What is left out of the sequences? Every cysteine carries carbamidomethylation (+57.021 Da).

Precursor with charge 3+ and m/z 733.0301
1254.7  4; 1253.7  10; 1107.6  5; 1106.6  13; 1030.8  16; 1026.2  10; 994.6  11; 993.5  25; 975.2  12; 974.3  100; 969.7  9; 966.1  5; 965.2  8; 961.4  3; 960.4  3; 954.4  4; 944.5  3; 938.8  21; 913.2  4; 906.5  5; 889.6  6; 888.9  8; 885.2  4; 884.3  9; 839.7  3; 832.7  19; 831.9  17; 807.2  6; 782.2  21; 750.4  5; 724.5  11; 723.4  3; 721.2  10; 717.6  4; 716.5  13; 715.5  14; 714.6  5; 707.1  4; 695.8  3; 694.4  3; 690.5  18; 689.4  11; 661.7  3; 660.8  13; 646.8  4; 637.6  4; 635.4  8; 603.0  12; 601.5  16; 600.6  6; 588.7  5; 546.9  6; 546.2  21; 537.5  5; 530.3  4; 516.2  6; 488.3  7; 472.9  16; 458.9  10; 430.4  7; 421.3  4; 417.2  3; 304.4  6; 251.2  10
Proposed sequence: HLAVVDDGHFISCSNDGLIK
ID confidence: almost certain
Modified residues: only the fixed ones; Chemical formula: C95H149N27O31S; Monoisotopic mass: 2196.0634 Da; Mass error: +2.3 ppm; Backbone bonds with an ion: 15 of 19; From protein: Protein DOA1 (DOA1, P36037); Protein positions: 184-203; Residues the ladder does not order: G8-H9, C13-D16
Fragment ions:
  430.4 y(4)
  906.5 y(8)
  993.5 y(9)
  1106.6 y(10)
  1253.7 y(11)
  724.5 y(13)²⁺
  782.2 y(14)²⁺
  839.7 y(15)²⁺
  888.9 y(16)²⁺
  938.8 y(17)²⁺
  974.3 y(18)²⁺
  1030.8 y(19)²⁺
  251.2 b(2)
  421.3 b(4)
  635.4 b(6)
  750.4 b(7)
  944.5 b(9)
  472.9 b(9)²⁺
  603.0 b(11)²⁺
  884.3 b(16)²⁺
  913.2 b(17)²⁺
  969.7 b(18)²⁺
  1026.2 b(19)²⁺
  715.5 y(13)-H2O²⁺
  994.6 y(9) iso1
  1107.6 y(10) iso1
  1254.7 y(11) iso1

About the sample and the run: Sample species: Saccharomyces cerevisiae. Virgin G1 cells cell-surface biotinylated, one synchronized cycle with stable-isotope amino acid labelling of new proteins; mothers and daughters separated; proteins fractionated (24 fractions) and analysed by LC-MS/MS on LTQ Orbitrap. The sample: run type: fraction series; material: daughter cells; time: one synchronized cell cycle from virgin G1 cells; fraction: 6. Peptides were produced with trypsin as the protease. Note that the instrument was LTQ Orbitrap. Fragments were measured at unit resolution, so match them within 0.5 m/z.